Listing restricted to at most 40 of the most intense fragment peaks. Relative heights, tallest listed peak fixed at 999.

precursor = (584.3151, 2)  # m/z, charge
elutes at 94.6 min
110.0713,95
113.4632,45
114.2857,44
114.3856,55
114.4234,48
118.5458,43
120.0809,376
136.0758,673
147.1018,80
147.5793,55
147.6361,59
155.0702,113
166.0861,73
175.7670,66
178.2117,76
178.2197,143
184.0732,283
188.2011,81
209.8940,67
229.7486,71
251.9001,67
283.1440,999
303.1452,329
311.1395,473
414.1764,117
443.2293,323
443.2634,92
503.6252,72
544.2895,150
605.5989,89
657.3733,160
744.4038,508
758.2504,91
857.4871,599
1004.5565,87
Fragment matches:
166.0861  y1 +F
303.1452  y2 +H
544.2895  y4 +LQ
657.3733  y5 +I
744.4038  y6 +S
857.4871  y7 +L
1004.5565  y8 +F
311.1395  b2 +YF
414.1764  y3-NH3
283.1440  a2
110.0713  Imm-H
120.0809  Imm-F
136.0758  Imm-Y
Candidate: YFLSILQHF (prob. 0.99)
Mods: none
Elemental formula: C59H82N12O13
Calculated mass: 1166.6124 Da
Error: +2.8 ppm
Bond coverage: 7 of 8
Species: Homo sapiens
Measured neutral mass: 1166.616 Da
Order not shown by the fragments: L6-Q7

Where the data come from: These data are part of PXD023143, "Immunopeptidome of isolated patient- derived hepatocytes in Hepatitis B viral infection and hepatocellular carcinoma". Biological source: Homo sapiens. The study maps HLA class I peptides presented by primary hepatocytes isolated from liver tissue of patients with HBV infection and/or hepatocellular carcinoma, to find HBV-derived and tumour-associated antigen peptides for immunotherapy. Hepatocytes from tumour-free and tumour tissues were isolated without perfusion, HLA-I complexes were immunoprecipitated, and the eluted peptides were identified by LC-MS/MS. The sample: extract: HLA-I bound peptides (immunoprecipitation). No protease digestion was performed before the peptides were measured. Tandem mass spectra were obtained on Orbitrap Fusion Lumos by means of HCD fragmentation.